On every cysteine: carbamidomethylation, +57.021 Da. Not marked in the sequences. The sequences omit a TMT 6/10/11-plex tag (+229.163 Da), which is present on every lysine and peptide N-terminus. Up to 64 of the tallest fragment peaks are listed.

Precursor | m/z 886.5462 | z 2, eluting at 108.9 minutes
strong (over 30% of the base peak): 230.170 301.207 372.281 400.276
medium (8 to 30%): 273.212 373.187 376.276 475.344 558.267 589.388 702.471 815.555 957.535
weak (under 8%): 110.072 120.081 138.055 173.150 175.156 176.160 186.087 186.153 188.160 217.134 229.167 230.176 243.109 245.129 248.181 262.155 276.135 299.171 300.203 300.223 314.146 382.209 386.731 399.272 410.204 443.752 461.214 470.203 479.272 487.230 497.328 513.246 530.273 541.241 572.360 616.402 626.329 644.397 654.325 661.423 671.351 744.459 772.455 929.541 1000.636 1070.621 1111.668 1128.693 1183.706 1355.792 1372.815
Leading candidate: AVPFQNAILNVK
ID confidence: high, 99%
PTMs: only the fixed ones
Calculated monoisotopic mass: 1771.0762 Da
Mass error: +0.9 ppm
Explained intensity: 87%
Bond coverage: 10 of 11
Neutral mass: 1771.078 Da
Labelled peaks: y1 = 376.276, y2 = 475.344, y3 = 589.388, y4 = 702.471, y5 = 815.555, y7 = 1000.636, y8 = 1128.693, y10 = 1372.815, b1 = 301.207, b2 = 400.276, b3 = 497.328, b4 = 644.397, b5 = 772.455, b7 = 957.535, b8 = 1070.621, b9 = 1183.706, y3-NH3 = 572.360, y8-NH3 = 1111.668, y10-NH3 = 1355.792, a1 = 273.212, a2 = 372.281, a4 = 616.402, a5 = 744.459, a7 = 929.541, int NA = 186.087, int PF-CO = 217.134, int QN = 243.109, int PF = 245.129, int FQ = 276.135, int NAI = 299.171, int QNA = 314.146, int PFQ = 373.187, int FQNA = 461.214, int PFQN = 487.230, int PFQNA = 558.267, int PFQNAI = 671.351, immonium F = 120.081, intact tag = 230.170

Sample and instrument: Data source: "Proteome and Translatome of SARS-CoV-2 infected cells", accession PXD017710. Sampled organism(s): Homo sapiens. Digestion: trypsin. Fragmentation was carried out by HCD, with Q Exactive HF as the instrument.